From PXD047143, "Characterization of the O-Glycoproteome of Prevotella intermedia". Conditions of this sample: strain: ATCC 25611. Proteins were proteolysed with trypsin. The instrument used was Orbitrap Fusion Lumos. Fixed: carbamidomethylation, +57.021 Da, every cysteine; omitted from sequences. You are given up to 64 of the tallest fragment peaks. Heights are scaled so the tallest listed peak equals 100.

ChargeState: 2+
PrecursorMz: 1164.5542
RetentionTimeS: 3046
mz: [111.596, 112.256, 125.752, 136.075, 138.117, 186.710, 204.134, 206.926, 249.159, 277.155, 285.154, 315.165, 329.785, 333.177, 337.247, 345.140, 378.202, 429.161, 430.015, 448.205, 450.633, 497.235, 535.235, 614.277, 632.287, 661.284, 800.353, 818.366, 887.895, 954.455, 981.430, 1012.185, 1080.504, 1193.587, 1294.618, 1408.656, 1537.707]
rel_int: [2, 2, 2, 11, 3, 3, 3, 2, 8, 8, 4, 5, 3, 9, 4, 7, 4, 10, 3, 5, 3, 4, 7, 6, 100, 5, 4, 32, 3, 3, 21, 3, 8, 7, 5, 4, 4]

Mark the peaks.
  204.134 y2
  333.177 y3
  448.205 y4
  535.235 y5
  632.287 y6
  818.366 y7
  981.430 y8
  1080.504 y9
  1193.587 y10
  1294.618 y11
  1537.707 y13
  277.155 b2
  378.202 b3
  315.165 y3-H2O
  614.277 y6-H2O
  800.353 y7-H2O
  661.284 b6-NH3
  249.159 a2
  285.154 internal NGL
  345.140 internal TEN
  429.161 internal PSDE
  136.075 Imm-Y

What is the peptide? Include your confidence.
#1 YLTENGLENTLVYWPSDEGK, 99%